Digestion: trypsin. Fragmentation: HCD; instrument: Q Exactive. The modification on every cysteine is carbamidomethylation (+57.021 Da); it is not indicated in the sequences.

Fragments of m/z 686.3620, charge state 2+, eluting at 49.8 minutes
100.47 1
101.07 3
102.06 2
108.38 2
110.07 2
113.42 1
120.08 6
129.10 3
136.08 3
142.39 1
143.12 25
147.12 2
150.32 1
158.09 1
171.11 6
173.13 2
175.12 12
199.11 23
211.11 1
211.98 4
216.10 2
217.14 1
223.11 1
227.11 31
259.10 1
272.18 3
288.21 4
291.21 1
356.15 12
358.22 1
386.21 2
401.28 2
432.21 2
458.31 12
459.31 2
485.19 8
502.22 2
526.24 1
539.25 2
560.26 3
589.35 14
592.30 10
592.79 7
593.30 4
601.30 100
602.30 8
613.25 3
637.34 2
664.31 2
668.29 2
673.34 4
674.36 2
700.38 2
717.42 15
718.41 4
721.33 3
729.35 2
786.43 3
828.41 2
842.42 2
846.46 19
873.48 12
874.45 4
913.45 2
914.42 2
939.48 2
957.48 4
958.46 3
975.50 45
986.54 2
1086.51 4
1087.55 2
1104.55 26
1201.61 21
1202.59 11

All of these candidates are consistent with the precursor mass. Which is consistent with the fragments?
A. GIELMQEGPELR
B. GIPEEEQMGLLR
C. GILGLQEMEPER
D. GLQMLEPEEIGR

GIPEEEQMGLLR, labeled B. Matched fragment ions of the b and y series: 6 for A, 11 for B, 4 for C and 4 for D.

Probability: 99%
Fragment assignments: 101.07: Imm-Q, 102.06: Imm-E, 143.12: a2+, 158.09: y1-NH3+, 171.11: b2+, 175.12: y1+, 199.11: int. PE-CO, 227.11: int. PE, 259.10: int. EE, 288.21: y2+, 356.15: int. PEE, 458.31: y4+, 485.19: int. PEEE, 589.35: y5+, 592.30: y10-H2O++, 592.79: y10-NH3++, 601.30: y10++, 613.25: int. PEEEQ, 700.38: y6-NH3+, 717.42: y6+, 846.46: y7+, 914.42: b8+, 957.48: y8-H2O+, 975.50: y8+, 1104.55: y9+, 1201.61: y10+